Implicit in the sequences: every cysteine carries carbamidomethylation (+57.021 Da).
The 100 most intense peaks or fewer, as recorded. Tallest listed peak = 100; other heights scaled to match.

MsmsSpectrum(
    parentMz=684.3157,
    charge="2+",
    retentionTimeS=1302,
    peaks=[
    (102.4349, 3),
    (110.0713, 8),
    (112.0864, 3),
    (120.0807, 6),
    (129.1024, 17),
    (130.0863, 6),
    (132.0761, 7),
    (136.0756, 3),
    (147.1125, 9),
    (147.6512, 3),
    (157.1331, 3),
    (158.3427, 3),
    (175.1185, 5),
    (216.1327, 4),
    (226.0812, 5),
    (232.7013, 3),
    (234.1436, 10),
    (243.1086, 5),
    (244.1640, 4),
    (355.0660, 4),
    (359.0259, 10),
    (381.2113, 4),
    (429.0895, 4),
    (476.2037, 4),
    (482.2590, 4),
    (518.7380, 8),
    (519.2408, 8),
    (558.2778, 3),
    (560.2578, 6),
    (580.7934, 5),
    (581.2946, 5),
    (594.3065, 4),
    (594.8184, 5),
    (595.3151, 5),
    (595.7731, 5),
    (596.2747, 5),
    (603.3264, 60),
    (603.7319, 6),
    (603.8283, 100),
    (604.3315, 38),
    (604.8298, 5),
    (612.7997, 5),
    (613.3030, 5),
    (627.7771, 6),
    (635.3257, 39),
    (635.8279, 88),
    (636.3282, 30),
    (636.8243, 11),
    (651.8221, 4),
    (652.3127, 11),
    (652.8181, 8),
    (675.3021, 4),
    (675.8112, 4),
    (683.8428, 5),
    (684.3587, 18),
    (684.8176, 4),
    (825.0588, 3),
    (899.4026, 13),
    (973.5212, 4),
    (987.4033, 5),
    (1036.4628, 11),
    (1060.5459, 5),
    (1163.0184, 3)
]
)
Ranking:
* IAM[Oxidation]HSDSQTFSK, near certain, 99%
Elemental formula: C57H90N16O21S
Precursor mass error: -1.4 ppm
Matched intensity: 23%
Cleavages seen: 7 of 11
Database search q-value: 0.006
Order not shown by the fragments: A2-M3, S5-Q8
Annotation: 110.0713 = immonium H; 120.0807 = immonium F; 129.1024 = y1-H2O; 130.0863 = y1-NH3; 147.1125 = y1; 157.1331 = a2; 216.1327 = y2-H2O; 234.1436 = y2; 381.2113 = y3; 482.2590 = y4; 518.7380 = y9^2; 519.2408 = y9^2 isotope; 595.7731 = y11-CH4SO^2; 596.2747 = y11-CH4SO^2 isotope; 627.7771 = y11^2; 652.3127 = p-CH4SO^2; 652.8181 = p-CH4SO^2 isotope; 675.3021 = p-H2O^2; 675.8112 = p-NH3^2; 899.4026 = y8; 987.4033 = b9; 1036.4628 = y9

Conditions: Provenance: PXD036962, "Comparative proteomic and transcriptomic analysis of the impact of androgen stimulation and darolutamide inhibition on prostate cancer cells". Taxonomy: Homo sapiens. Sample conditions: strain: VCaP; material: prostate cancer cell line. Proteins were proteolysed with trypsin. Tandem mass spectra were obtained on Q Exactive Plus by means of HCD fragmentation.